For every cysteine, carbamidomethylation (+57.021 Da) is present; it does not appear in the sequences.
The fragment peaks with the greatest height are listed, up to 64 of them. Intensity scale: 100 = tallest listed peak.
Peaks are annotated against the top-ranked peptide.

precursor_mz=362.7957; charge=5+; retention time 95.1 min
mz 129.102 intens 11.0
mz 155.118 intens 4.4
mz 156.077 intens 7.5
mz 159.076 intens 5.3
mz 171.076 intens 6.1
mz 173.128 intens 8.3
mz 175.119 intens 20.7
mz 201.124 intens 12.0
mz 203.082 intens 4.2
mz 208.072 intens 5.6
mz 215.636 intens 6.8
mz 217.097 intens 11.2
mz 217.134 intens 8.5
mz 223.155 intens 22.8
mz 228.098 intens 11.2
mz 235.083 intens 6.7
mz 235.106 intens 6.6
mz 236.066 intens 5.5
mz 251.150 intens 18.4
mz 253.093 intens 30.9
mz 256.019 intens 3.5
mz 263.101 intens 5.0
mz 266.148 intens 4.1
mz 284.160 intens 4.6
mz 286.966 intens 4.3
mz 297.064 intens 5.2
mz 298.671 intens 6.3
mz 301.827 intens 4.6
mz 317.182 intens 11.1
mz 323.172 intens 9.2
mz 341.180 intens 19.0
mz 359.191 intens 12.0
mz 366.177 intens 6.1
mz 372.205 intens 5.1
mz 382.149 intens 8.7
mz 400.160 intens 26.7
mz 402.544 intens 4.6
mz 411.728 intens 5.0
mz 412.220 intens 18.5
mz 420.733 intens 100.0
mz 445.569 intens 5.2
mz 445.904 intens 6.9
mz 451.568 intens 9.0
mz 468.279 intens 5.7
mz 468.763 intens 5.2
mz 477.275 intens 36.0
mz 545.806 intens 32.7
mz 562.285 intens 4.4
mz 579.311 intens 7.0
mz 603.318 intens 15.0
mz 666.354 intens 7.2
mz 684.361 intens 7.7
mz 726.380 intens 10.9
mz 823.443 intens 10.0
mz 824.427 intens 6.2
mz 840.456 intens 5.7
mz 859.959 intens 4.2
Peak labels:
175.119,y1 +R
468.279,y3 +HR
298.671,y4²⁺ +Q
372.205,y5²⁺ +F
840.456,y6 +P
420.733,y6²⁺
477.275,y7²⁺ +L
545.806,y8²⁺ +H
603.318,y9²⁺ +D
402.544,y9³⁺
451.568,y10³⁺ +F
726.380,y11²⁺ +V
201.124,b2 +IS
359.191,b4 +TG
579.311,y4-NH3
823.443,y6-NH3
412.220,y6-NH3²⁺
468.763,y7-NH3²⁺
284.160,b3-H2O
341.180,b4-H2O
173.128,a2
159.076,int TG
223.155,int HL-CO
235.106,int FD-CO
251.150,int HL
253.093,int DH
263.101,int FD
366.177,int DHL
400.160,int FDH
Proposed sequence: ISTGVFDHLPFQHRR
Match probability: 0.99
Modified residues: none
Calculated mass: 1808.9434 Da
Precursor error: -0.7 ppm
Bonds covered: 11 of 14
Observed mass: 1808.942 Da
Termini: one end was not made by the enzyme
Stretches of unproven order: I1-S2, T3-G4, H13-R14

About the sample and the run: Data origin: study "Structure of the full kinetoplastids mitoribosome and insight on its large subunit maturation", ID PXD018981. Species in the dataset: Leishmania tarentolae and Trypanosoma cruzi cruzi. Digest: trypsin. The experiment used Q Exactive as its mass spectrometer.